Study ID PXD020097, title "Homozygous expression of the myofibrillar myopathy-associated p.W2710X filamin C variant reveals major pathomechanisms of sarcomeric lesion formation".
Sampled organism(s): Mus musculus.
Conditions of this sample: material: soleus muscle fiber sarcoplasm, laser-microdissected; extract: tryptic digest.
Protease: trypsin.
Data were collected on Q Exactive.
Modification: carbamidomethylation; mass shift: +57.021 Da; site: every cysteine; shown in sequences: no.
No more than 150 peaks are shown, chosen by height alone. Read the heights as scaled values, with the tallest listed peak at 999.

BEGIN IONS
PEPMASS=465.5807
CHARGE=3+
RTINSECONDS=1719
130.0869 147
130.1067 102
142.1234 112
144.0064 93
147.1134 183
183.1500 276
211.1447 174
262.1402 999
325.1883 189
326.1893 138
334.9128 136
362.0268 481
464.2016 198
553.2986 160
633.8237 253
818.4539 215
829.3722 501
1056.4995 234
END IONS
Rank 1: KPLNIDHLSDDK [0.99]
Mass error: +0.1 ppm | Explained intensity: 73% | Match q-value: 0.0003 | Protein: Troponin T, fast skeletal muscle (Tnnt3, Q9QZ47) | Protein positions: 198-209 | Measured neutral mass: 1393.720 Da
Assigned peaks:
- 262.1402: y2
- 829.3722: y7
- 183.1500: int PL-CO
- 633.8237: y11^2
- 1056.4995: y9
- 818.4539: b7
- 325.1883: int PLN
- 147.1134: y1
- 211.1447: int PL
- 553.2986: int PLNID
- 130.0869: y1-NH3